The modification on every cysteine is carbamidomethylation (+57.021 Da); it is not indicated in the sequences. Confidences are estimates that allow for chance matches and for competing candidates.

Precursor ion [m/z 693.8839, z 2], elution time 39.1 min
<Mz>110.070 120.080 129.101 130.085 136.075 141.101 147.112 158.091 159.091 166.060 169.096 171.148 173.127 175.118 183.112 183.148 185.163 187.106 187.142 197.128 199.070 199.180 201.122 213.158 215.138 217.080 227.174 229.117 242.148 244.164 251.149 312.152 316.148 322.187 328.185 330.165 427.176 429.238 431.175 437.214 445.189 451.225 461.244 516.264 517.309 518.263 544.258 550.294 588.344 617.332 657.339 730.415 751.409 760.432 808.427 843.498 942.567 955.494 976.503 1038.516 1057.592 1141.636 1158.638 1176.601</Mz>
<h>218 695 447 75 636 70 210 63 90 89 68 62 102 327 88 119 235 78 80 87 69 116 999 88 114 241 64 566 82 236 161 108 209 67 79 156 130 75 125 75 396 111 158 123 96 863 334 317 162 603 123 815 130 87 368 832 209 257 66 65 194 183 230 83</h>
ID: DITDVILVGGQTR (near certain, 99%)
Monoisotopic mass: 1385.7514 Da
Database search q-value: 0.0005
Measured neutral mass: 1385.753 Da
Cleavage: one end was not made by the enzyme
Residues the ladder does not order: D1-I2, G10-T12
Interpreted peaks: 175.118 [y1 +R] | 461.244 [y4 +GQT] | 518.263 [y5 +G] | 617.332 [y6 +V] | 730.415 [y7 +L] | 843.498 [y8 +I] | 942.567 [y9 +V] | 1057.592 [y10 +D] | 1158.638 [y11 +T] | 229.117 [b2 +DI] | 330.165 [b3 +T] | 445.189 [b4 +D] | 544.258 [b5 +V] | 657.339 [b6 +I] | 158.091 [y1-17] | 312.152 [b3-18] | 427.176 [b4-18] | 201.122 [a2] | 516.264 [a5] | 185.163 [internal VI-28] | 187.142 [internal IT-28] | 197.128 [internal IT-18] | 199.070 [internal TD-18] | 199.180 [internal IL-28] | 213.158 [internal VI] | 215.138 [internal IT] | 217.080 [internal TD] | 227.174 [internal IL] | 316.148 [internal TDV] | 328.185 [internal DVI]

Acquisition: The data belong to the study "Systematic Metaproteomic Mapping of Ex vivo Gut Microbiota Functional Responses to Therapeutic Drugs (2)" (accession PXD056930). The digestion used trypsin. Setup: Orbitrap Exploris 480, HCD.